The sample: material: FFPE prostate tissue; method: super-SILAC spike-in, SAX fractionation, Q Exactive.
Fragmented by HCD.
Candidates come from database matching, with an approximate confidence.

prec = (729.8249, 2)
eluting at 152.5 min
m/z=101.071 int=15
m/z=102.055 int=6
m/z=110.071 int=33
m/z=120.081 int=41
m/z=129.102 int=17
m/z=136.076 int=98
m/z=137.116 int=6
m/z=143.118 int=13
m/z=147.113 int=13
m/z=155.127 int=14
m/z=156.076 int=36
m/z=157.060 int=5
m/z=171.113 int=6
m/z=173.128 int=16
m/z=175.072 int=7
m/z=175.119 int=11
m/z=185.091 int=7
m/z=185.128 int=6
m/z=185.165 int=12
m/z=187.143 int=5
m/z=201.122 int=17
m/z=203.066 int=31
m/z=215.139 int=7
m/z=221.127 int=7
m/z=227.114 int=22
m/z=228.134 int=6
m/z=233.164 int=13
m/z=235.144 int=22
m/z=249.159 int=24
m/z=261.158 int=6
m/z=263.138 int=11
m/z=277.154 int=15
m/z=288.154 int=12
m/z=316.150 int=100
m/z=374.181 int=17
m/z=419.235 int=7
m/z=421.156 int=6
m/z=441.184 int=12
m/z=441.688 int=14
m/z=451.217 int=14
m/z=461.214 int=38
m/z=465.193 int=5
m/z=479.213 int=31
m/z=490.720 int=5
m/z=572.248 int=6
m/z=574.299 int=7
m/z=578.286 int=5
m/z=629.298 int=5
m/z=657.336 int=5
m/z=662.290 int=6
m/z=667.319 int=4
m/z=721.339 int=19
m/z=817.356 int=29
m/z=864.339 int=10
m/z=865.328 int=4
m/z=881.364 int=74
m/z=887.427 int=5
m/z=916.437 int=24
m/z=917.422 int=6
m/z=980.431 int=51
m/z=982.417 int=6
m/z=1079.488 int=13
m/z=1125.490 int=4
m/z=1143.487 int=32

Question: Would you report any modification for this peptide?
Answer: Yes: carbamidomethylation on C6 and oxidation on M7.

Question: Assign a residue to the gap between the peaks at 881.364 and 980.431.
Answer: They sit 99.067 apart, and that matches valine (V) (residue mass 99.068).

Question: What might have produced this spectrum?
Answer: SDIYVC[+57.0215]M[+15.9949]ISFAH [99%]

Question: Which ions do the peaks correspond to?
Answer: 316.150 [b3+] | 136.076 [imm. Y] | 881.364 [y7+] | 980.431 [y8+] | 120.081 [imm. F] | 461.214 [y4+] | 156.076 [y1+] | 110.071 [imm. H] | 1143.487 [y9+] | 203.066 [b2+] | 479.213 [b4+] | 249.159 [int(IY-CO)] | 916.437 [y8-CH4SO+] | 227.114 [y2+] | 235.144 [int(YV-CO)] | 721.339 [y6+] | 374.181 [y3+] | 201.122 [int(IS)] | 173.128 [int(IS-CO)] | 277.154 [int(IY)] | 451.217 [a4+] | 441.688 [y7++ iso1] | 288.154 [a3+] | 441.184 [y7++] | 263.138 [int(YV)] | 574.299 [y5+] | 175.072 [a2+] | 572.248 [y9++] | 421.156 [int(C[+57.0215]M[+15.9949]I)] | 578.286 [b5+] | 657.336 [y6-CH4SO+] | 490.720 [y8++] | 1125.490 [y9-H2O+]

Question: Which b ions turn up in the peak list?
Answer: b2, b3, b4 and b5.

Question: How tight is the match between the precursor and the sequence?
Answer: Using the theoretical m/z of 729.8232, one obtains an error of +2.3 ppm.